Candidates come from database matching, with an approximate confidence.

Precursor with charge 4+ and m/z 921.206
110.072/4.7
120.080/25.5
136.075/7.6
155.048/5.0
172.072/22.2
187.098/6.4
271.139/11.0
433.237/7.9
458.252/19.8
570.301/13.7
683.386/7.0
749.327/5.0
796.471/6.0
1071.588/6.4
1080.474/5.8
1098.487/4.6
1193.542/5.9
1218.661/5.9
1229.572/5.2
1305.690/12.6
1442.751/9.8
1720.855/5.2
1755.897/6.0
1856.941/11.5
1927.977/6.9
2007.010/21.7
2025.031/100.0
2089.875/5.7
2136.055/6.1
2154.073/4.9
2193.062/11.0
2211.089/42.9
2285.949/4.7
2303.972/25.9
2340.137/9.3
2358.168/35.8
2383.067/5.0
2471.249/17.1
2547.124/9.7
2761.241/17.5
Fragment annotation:
y4: 433.237
y5: 570.301
y6: 683.386
y7: 796.471
y9: 1071.588
y10: 1218.661
y11: 1305.690
y12: 1442.751
y15: 1755.897
y16: 1856.941
y17: 1927.977
y18: 2025.031
y19: 2154.073
y20: 2211.089
y21: 2358.168
y22: 2471.249
b2: 172.072
b3: 271.139
b11: 1098.487
y18-H2O: 2007.010
y19-H2O: 2136.055
y20-H2O: 2193.062
y21-H2O: 2340.137
b2-NH3: 155.048
b7-NH3: 749.327
b11-H2O: 1080.474
b12-H2O: 1193.542
imm. H: 110.072
imm. F: 120.080
imm. Y: 136.075
Leading candidate: GNVFANYSTGSILFGEPATNAQHSFFQLLHQGTK
Reliability: 80%
Not ruled out: GNVFANYSTGSILFGEPATNAQHSFFQLIHQGTK (confidence 15%)
Leucine and isoleucine cannot be told apart here.
Measured neutral mass: 3680.795 Da

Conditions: The sample was digested using trypsin.